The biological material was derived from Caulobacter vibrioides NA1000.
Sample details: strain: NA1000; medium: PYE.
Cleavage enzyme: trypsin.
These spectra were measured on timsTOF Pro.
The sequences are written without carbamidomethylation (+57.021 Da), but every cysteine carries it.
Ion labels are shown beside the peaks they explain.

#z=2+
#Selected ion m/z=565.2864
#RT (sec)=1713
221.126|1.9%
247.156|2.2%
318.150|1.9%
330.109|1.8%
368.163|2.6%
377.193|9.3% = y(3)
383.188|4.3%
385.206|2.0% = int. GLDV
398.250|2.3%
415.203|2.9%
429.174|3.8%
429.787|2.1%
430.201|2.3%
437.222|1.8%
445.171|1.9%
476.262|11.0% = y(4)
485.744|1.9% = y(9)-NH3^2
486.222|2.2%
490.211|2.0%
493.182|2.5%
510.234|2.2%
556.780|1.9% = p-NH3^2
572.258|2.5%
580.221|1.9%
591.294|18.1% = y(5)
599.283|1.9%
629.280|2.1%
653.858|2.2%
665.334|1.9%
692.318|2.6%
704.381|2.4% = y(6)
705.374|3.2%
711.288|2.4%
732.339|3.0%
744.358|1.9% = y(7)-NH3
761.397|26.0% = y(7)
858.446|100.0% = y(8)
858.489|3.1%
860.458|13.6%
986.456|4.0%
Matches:
  AAEPGLDVMAR (99%)
Chemical formula: C47H80N14O16S
Error: -1.3 ppm
Share of listed intensity explained: 67%